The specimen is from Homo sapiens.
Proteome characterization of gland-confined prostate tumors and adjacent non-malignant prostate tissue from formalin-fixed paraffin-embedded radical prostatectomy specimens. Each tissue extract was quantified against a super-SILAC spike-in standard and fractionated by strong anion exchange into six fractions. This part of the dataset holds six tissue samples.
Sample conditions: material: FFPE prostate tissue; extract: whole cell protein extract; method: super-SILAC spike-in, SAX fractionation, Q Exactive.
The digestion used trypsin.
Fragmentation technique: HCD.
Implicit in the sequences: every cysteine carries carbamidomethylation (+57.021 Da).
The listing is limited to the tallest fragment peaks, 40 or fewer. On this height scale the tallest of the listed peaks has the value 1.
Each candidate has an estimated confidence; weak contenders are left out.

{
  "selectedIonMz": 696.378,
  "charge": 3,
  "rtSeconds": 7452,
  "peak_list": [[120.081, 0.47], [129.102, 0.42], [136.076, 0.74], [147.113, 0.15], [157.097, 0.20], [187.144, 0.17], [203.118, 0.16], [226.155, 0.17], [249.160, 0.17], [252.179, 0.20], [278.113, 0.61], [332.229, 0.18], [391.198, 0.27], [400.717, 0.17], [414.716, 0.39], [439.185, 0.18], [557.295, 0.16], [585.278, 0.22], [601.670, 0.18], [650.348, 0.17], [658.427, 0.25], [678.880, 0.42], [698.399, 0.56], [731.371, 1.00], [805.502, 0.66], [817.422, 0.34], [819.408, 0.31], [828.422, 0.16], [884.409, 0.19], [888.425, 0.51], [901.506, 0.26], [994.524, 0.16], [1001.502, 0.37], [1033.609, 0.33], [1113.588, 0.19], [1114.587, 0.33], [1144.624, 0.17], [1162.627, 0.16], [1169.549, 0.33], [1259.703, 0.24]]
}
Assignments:
* 147.11 = y1 +K
* 332.23 = y3 +GK
* 658.43 = y6 +NLV
* 805.50 = y7 +F
* 1033.61 = y9 +DI
* 1259.70 = y11 +PE
* 678.88 = y12^2+ +P
* 901.51 = y16^2+
* 994.52 = y18^2+ +GE
* 157.10 = b2 +VG
* 731.37 = b7
* 828.42 = b8 +P
* 414.72 = b8^2+
* 1169.55 = b11 +PED
* 585.28 = b11^2+
* 1144.62 = y10-H2O
* 129.10 = a2
* 226.16 = int PK
* 439.19 = int PPED
* 120.08 = immonium F
* 136.08 = immonium Y
Likeliest peptide: VGEPKGYPPEDIFNLVGKK [0.99]
Formula: C97H151N23O28
Share of listed intensity explained: 58%
Backbone bonds with an ion: 11 of 18
Observed mass: 2086.112 Da
Residues whose order the peaks leave open: P4-Y7, P9-E10, N14-V16, G17-K18